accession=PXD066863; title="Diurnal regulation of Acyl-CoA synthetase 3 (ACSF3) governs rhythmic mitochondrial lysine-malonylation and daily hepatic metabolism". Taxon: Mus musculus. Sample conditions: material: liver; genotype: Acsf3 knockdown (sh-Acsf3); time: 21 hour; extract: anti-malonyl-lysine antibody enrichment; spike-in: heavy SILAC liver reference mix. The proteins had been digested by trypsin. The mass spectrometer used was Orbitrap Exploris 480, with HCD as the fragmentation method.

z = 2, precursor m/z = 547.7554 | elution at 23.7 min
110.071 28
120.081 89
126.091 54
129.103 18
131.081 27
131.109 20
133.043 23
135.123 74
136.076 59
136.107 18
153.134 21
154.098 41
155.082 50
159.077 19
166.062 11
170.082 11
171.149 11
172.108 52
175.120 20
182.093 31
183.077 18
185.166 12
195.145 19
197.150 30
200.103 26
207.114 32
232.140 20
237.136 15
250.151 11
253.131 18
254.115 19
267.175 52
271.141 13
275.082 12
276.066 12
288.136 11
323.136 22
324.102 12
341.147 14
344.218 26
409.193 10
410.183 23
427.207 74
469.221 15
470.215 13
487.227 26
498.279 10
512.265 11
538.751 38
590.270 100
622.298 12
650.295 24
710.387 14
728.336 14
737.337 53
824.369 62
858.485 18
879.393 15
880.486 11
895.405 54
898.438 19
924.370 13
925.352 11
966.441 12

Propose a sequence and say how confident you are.
QAASFYC(+57.02)NK(+6.02)
Confidence in the match: 0.99

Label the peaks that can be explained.
153.134 y1 | 267.175 y2 | 427.207 y3 | 590.270 y4 | 737.337 y5 | 824.369 y6 | 895.405 y7 | 966.441 y8 | 200.103 b2 | 271.141 b3 | 135.123 y1-18 | 136.107 y1-17 | 250.151 y2-17 | 409.193 y3-18 | 410.183 y3-17 | 182.093 b2-18 | 183.077 b2-17 | 253.131 b3-18 | 254.115 b3-17 | 341.147 b4-17 | 487.227 b5-18 | 650.295 b6-18 | 924.370 b8-18 | 925.352 b8-17 | 172.108 a2 | 538.751 parent-18^2+ | 131.081 internal AS-28 | 159.077 internal AS | 275.082 internal C(+57.02)N | 324.102 internal YC(+57.02) | 120.081 Imm-F | 133.043 Imm-C(cam) | 136.076 Imm-Y